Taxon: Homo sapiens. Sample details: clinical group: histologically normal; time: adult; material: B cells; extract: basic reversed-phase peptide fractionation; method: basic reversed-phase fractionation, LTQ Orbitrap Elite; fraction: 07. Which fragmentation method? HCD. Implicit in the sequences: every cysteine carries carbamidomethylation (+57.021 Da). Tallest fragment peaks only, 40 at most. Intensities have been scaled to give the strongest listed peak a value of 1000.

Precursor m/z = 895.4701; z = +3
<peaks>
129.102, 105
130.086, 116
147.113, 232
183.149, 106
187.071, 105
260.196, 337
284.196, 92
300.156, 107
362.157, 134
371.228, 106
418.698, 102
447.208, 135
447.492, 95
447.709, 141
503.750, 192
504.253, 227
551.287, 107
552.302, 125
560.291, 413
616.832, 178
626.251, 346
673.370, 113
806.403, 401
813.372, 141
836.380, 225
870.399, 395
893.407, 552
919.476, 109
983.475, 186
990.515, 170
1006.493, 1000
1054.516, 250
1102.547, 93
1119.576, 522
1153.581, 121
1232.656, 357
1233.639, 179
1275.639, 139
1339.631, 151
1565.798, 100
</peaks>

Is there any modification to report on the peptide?
Yes, this peptide has oxidation on M21.

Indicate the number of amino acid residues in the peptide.
25 amino acid residues.

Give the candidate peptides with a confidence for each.
- HTSQGDPIGLILLGEVALGNM[Oxidation]YELK (0.99)

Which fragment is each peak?
1006.493 is b10 | 893.407 is b9 | 1119.576 is b11 | 560.291 is b11++ | 806.403 is y7-CH4SO | 870.399 is y7 | 1232.656 is b12 | 626.251 is b6 | 260.196 is y2 | 1054.516 is y9 | 147.113 is y1 | 504.253 is b10++ M+1 | 836.380 is b8 | 503.750 is b10++ | 983.475 is y8 | 616.832 is b12++ | 990.515 is y9-CH4SO | 447.709 is b9++ M+1 | 813.372 is y6 | 447.208 is b9++ | 362.157 is b7++ | 552.302 is y4 | 1153.581 is y10 | 130.086 is y1-NH3 | 673.370 is b13++ | 300.156 is int LGE | 551.287 is b11-H2O++ | 371.228 is y3-H2O | 187.071 is int GE | 129.102 is y1-H2O | 418.698 is b8++ | 1102.547 is b11-NH3 | 284.196 is int IGL